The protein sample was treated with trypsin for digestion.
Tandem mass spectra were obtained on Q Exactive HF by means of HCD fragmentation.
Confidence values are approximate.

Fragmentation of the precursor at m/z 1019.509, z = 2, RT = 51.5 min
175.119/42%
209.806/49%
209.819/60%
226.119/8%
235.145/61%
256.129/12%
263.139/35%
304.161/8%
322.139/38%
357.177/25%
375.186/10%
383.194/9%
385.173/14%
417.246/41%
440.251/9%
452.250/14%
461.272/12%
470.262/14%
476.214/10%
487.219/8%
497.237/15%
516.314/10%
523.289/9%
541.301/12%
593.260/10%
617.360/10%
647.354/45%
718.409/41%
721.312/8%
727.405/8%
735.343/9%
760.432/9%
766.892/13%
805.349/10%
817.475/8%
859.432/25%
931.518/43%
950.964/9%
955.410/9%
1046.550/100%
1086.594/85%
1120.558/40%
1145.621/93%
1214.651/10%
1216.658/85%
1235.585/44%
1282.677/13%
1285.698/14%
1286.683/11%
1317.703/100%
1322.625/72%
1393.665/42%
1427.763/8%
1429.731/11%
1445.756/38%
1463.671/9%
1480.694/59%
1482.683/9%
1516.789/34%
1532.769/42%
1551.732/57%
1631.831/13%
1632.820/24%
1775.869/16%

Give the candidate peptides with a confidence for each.
1. YVGSDAQTAVDNVTTVLER (secure)

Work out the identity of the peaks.
y1 175.119, y2 304.161, y3 417.246, y4 516.314, y5 617.360, y6 718.409, y7 817.475, y8 931.518, y9 1046.550, y10 1145.621, y11 1216.658, y12 1317.703, y13 1445.756, y14 1516.789, y15 1631.831, y17 1775.869, b2 263.139, b6 593.260, b7 721.312, y13-H2O 1427.763, b8-NH3 805.349, a2 235.145, y15 isotope 1632.820

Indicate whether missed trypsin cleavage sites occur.
Zero missed sites.

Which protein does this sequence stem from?
Cation or drug efflux system protein (slr0369, Q55584), residues 53 to 71.

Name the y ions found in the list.
y1, y2, y3, y4, y5, y6, y7, y8, y9, y10, y11, y12, y13, y14, y15 and y17.

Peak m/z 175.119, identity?
You are looking at y1 at m/z 175.119, which corresponds to the last residue (R), charge 1+.